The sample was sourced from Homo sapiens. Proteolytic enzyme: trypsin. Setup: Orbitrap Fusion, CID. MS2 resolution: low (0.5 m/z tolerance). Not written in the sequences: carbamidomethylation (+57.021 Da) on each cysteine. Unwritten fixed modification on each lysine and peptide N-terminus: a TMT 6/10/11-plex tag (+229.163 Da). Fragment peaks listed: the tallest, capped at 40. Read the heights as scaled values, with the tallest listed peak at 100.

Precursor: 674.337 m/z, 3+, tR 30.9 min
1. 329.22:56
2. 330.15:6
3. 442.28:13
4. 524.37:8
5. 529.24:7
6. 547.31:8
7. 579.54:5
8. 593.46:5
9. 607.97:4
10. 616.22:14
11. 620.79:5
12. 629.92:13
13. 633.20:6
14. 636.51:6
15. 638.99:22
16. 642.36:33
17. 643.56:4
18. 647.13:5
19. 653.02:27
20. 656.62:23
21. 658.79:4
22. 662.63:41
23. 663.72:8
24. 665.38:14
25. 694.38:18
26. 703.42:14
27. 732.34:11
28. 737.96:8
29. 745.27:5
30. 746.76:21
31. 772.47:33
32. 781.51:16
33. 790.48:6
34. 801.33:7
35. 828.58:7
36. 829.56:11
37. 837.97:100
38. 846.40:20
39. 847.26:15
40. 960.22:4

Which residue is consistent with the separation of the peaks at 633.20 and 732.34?
The spacing comes out at 99.14. That corresponds to valine (V), residue mass 99.07.

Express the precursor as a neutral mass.
It is 2019.989 Da, since (m/z − 1.00728) × 3 gives that value.

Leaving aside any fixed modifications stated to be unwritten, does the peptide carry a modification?
Modified: yes (oxidation on M1).

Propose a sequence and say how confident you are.
M[Oxidation]QQVGGNSQTESSLPGR [0.99]

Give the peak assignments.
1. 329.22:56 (y3)
2. 330.15:6 (unknown)
3. 442.28:13 (y4)
4. 524.37:8 (b8++)
5. 529.24:7 (y5)
6. 547.31:8 (unknown)
7. 579.54:5 (unknown)
8. 593.46:5 (unknown)
9. 607.97:4 (unknown)
10. 616.22:14 (y6 or b3-NH3)
11. 620.79:5 (unknown)
12. 629.92:13 (b10-H2O++)
13. 633.20:6 (b3)
14. 636.51:6 (unknown)
15. 638.99:22 (b10++)
16. 642.36:33 (unknown)
17. 643.56:4 (unknown)
18. 647.13:5 (unknown)
19. 653.02:27 (unknown)
20. 656.62:23 (unknown)
21. 658.79:4 (unknown)
22. 662.63:41 (unknown)
23. 663.72:8 (unknown)
24. 665.38:14 (unknown)
25. 694.38:18 (b11-H2O++)
26. 703.42:14 (b11++)
27. 732.34:11 (b4)
28. 737.96:8 (b12-H2O++)
29. 745.27:5 (y7)
30. 746.76:21 (b12++)
31. 772.47:33 (unknown)
32. 781.51:16 (b13-H2O++)
33. 790.48:6 (b13++)
34. 801.33:7 (unknown)
35. 828.58:7 (unknown)
36. 829.56:11 (unknown)
37. 837.97:100 (b14-H2O++)
38. 846.40:20 (y8 or b6)
39. 847.26:15 (unknown)
40. 960.22:4 (unknown)